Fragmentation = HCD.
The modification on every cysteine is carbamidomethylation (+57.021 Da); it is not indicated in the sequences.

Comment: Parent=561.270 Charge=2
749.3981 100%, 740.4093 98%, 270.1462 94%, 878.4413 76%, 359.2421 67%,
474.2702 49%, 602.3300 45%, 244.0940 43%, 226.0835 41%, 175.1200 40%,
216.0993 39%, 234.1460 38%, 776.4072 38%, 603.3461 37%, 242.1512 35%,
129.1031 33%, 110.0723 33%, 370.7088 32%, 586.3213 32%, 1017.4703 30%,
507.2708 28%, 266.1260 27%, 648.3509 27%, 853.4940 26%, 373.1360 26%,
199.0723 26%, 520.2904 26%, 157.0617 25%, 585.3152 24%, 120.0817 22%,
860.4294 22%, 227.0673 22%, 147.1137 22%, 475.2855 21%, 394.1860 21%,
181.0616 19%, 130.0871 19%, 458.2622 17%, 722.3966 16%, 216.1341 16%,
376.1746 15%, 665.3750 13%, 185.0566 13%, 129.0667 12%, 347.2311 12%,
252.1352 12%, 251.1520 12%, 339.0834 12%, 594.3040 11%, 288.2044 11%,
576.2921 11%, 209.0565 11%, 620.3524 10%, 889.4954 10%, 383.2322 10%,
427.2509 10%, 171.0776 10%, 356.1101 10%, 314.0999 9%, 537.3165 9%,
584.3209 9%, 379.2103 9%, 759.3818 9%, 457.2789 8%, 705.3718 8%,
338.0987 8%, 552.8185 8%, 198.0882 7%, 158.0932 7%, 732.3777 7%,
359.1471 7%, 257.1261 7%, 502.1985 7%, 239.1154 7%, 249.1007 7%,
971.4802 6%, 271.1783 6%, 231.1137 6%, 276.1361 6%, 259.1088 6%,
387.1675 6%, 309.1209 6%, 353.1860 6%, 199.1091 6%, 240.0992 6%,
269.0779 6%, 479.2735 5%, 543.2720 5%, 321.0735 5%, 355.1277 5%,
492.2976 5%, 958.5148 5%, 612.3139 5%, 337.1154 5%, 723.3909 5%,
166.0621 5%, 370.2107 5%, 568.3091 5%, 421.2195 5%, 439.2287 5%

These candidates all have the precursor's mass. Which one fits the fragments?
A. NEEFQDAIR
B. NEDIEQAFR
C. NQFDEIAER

A, which is NEEFQDAIR. How many b and y ions does each candidate match? 9 for A, 3 for B and 1 for C.

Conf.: almost certain, 99%
Peak annotations:
m/z 120.08: immonium F
m/z 158.09: y1-NH3
m/z 175.12: y1
m/z 216.10: a2
m/z 226.08: b2-H2O
m/z 227.07: b2-NH3
m/z 244.09: b2
m/z 271.18: y2-NH3
m/z 288.20: y2
m/z 355.13: b3-H2O
m/z 356.11: b3-NH3
m/z 359.24: y3
m/z 373.14: b3
m/z 474.27: y4
m/z 502.20: b4-H2O
m/z 584.32: y5-H2O
m/z 602.33: y5
m/z 732.38: y6-NH3
m/z 749.40: y6
m/z 860.43: y7-H2O
m/z 878.44: y7